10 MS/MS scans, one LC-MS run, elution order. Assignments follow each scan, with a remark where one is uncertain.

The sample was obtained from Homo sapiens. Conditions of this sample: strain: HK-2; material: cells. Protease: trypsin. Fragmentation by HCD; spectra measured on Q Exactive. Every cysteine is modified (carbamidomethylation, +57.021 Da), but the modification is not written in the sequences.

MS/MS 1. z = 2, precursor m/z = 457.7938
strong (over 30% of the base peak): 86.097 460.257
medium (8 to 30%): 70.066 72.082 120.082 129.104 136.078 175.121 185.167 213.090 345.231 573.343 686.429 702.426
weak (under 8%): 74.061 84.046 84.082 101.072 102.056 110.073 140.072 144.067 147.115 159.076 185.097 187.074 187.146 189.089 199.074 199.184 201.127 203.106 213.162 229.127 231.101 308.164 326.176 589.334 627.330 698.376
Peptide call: IVIALSGNK
Confidence in the match: 0.60
Fragment assignments: immonium V 72.082 | immonium K-NH3 84.082 | immonium L/I 86.097 | y1-H2O 129.104 | y1 147.115 | a2 185.167 | y4++ 203.106 | b2 213.162 | y6 589.334 | y7 702.426

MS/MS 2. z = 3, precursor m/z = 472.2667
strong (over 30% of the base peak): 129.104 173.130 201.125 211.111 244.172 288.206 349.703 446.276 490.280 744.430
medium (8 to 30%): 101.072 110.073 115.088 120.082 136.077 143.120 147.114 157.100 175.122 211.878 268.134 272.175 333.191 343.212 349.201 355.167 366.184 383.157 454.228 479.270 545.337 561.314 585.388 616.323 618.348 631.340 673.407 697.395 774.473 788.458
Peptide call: AAVDATVNQVLASR
Confidence in the match: 0.90
Protein's organism: Homo sapiens
Fragment assignments: immonium Q 101.072 | a2 115.088 | y1 175.122 | y3 333.191 | y4 446.276 | y5 545.337 | y6 673.407

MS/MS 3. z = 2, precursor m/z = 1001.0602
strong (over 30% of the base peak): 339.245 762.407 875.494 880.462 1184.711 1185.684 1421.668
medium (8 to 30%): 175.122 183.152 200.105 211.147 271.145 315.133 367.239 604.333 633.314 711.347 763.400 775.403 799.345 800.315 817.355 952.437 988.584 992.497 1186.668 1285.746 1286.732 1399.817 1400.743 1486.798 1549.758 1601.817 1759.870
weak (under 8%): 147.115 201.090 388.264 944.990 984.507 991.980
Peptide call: LKPIKPMQFLGDEETVR
Confidence in the match: 0.70
Fragment assignments: y1 175.122 | b3 339.245 | y5 633.314 | y12++ 711.347 | y13++ 775.403 | y15++ 880.462 | y12 1421.668 | y13 1549.758

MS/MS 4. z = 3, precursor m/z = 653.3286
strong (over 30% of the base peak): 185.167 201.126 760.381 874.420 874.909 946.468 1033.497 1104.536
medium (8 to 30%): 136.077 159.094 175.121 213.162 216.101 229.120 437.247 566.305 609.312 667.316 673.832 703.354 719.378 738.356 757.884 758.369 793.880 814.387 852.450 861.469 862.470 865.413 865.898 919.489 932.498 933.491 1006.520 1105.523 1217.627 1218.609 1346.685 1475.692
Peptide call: DINTPDVDVHGPDWHLK
Confidence in the match: 0.35
Fragment assignments: immonium W 159.094 | a2 201.126 | b2 229.120 | y4-NH3 566.305 | y13++ 757.884 | y7 852.450 | y15++ 865.413

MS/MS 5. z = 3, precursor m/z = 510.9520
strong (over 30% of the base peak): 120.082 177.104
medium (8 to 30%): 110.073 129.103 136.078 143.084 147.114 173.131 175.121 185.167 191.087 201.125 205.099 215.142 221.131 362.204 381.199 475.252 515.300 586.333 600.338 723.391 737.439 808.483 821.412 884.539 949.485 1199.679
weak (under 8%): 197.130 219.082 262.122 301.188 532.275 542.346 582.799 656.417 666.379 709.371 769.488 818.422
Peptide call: ISMSDIDLNLKGPK
Confidence in the match: 0.99
Protein's organism: Homo sapiens
Fragment assignments: y1-H2O 129.103 | y1 147.114 | a2 173.131 | b2 201.125 | y4++ 215.142 | y3 301.188 | y11++ 600.338 | y6 656.417 | y13++ 709.371 | y7 769.488 | y11 1199.679

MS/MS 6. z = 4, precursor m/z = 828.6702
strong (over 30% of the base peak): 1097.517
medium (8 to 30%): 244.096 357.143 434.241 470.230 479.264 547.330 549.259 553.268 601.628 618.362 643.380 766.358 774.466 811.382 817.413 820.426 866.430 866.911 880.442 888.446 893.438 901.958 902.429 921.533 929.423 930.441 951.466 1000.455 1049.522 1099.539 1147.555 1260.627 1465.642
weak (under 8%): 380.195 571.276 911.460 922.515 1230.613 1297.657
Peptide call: MK[Carbamyl]ETAENYLGHTAKNAVITVPAYFNDSQR
Confidence in the match: 0.20
Other candidates: MKETAENYLGHTAK[Carbamyl]NAVITVPAYFNDSQR, 0.10; [Carbamyl]-MKETAENYLGHTAKNAVITVPAYFNDSQR, 0.05
The site of the modification is ambiguous.
Fragment assignments (top candidate): y9++ 549.259 | b16+++ 601.628 | y6 766.358 | b15++ 866.430 | y7 929.423 | b17++ 951.466 | y8 1000.455 | b19-H2O++ 1049.522 | y9 1097.517

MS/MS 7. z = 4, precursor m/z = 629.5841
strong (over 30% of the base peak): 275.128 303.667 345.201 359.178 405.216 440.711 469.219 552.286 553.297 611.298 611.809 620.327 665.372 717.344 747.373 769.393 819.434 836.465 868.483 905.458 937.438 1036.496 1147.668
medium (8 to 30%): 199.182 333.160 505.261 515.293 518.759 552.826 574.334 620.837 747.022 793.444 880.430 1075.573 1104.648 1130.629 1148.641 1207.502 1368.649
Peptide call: HHSLGGQYGVQGFPTIK[Carbamyl]IFGSNK
Confidence in the match: 0.90
Protein's organism: Homo sapiens
Fragment assignments: b2 275.128 | internal QGF 333.160 | b7++ 359.178 | y4 405.216 | b8++ 440.711 | b9++ 469.219 | b10++ 518.759 | y5 552.286 | y10++ 574.334 | b12++ 611.298 | y6 665.372 | b7 717.344 | y7-NH3 819.434 | y7 836.465 | b8 880.430 | b9 937.438 | b10 1036.496 | b20-H2O++ 1075.573 | y10-NH3 1130.629 | y10 1147.668 | b13 1368.649

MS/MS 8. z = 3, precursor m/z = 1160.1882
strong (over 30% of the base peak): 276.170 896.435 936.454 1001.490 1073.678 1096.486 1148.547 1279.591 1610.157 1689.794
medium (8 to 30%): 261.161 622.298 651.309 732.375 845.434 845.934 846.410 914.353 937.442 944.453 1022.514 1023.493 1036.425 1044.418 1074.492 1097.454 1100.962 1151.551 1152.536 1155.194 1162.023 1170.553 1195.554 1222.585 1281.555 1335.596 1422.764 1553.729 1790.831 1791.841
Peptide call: LFPNSLDQTDMHGDSEYNIMFGPDICGPGTK with a sodium ion in place of a proton (+21.982 Da); the site is not settled
Confidence in the match: 0.40
Fragment assignments: b2 261.161 | y7 732.375 | b8 937.442 | y9 944.453 | y10 1001.490 | y11 1148.547 | y12 1279.591 | y24++ 1335.596

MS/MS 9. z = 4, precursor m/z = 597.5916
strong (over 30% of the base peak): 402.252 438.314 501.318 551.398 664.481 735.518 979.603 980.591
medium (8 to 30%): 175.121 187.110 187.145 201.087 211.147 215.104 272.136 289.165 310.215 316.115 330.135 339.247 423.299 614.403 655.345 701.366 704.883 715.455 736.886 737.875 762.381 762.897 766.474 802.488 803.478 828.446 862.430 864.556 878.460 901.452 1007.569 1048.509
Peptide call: KPLVIIAEDVDGEALSTLVLNR and a sodium ion in place of a proton (+21.982 Da), position not fixed by the fragments
Confidence in the match: 0.90
Protein's organism: Homo sapiens
Fragment assignments: y1 175.121 | internal DV-CO 187.110 | internal AE 201.087 | b4-NH3++ 211.147 | internal DV 215.104 | y2-NH3 272.136 | y2 289.165 | internal PLV 310.215 | internal AED 316.115 | b3 339.247 | y3 402.252 | internal PLVI 423.299 | b4 438.314 | y4 501.318 | b5 551.398 | y5 614.403 | y12++ 655.345 | b6 664.481 | b13++ 701.366 | y13++ 704.883 | y6 715.455 | b7 735.518 | b14++ 736.886 | y14++ 762.381 | y7 802.488 | b16-NH3++ 828.446 | y16++ 862.430 | b8 864.556 | b17-H2O++ 878.460 | b9 979.603

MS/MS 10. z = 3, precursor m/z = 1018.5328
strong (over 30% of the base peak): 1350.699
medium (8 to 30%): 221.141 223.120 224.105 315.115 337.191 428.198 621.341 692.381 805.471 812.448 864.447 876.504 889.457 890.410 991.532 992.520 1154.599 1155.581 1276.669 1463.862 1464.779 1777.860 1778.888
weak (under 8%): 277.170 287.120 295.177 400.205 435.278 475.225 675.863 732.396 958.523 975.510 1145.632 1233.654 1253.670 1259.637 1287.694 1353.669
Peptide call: WLK[Carbamyl]GQGVYLGMPGCLPVYDALAGEFIR
Confidence in the match: 0.40
Other candidates: [Carbamyl]-WLKGQGVYLGMPGCLPVYDALAGEFIR, 0.40
The site of the modification is ambiguous.
Fragment assignments (top candidate): internal PGC 315.115 | internal PGCL 428.198 | y3 435.278 | internal PVYD 475.225 | y5 621.341 | y12++ 675.863 | y6 692.381 | y13++ 732.396 | y7 805.471 | b7 812.448 | y8 876.504 | y16++ 889.457 | b8 975.510 | y9 991.532 | b10 1145.632 | y10 1154.599 | y11 1253.670 | b11-NH3 1259.637 | b11 1276.669 | y12 1350.699